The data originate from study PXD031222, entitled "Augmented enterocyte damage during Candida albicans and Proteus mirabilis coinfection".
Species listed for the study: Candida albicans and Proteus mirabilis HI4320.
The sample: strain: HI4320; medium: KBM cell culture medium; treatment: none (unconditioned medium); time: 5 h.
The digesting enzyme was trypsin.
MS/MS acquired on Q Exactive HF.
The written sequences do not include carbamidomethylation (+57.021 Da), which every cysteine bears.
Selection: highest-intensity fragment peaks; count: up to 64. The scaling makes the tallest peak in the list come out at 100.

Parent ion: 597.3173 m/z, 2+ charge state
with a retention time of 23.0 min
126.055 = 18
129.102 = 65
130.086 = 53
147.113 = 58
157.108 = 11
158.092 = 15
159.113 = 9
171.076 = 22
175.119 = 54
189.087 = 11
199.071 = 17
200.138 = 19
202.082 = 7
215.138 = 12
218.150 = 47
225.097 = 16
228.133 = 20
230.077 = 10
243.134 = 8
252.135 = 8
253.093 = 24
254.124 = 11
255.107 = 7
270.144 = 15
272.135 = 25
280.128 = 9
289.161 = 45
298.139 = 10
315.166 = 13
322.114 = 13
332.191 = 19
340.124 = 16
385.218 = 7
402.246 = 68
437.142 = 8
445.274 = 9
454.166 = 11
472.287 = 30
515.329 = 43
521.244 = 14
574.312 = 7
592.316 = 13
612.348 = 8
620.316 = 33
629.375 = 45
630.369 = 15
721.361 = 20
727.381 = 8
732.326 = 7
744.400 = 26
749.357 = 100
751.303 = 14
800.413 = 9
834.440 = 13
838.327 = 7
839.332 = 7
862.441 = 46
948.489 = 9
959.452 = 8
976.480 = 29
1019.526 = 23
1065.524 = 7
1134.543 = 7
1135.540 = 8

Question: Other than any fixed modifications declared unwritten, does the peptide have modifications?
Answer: Nope.

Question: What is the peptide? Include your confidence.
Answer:
- RNYSVELNAK (confidence 0.99)

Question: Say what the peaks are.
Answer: {"b6": 749.357, "y1-H2O": 129.102, "y1": 147.113, "y1-NH3": 130.086, "y2": 218.150, "b7": 862.441, "b5": 620.316, "b8": 976.480, "y9-H2O": 1019.526, "a6": 721.361, "y3": 332.191, "y2-H2O": 200.138, "b4": 521.244, "a5": 592.316, "a7": 834.440, "y3-NH3": 315.166, "b2-NH3": 254.124, "y4": 445.274, "a8": 948.489, "b8-NH3": 959.452, "y5": 574.312, "b6-NH3": 732.326}

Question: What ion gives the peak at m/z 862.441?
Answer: m/z 862.441 is due to b7, that is, the first 7 residues (RNYSVEL), charge 1+.

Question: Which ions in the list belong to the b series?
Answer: b4, b5, b6, b7 and b8.

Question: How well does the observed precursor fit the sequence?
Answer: Calculation gives m/z 597.3173, hence an error of 0.0 ppm.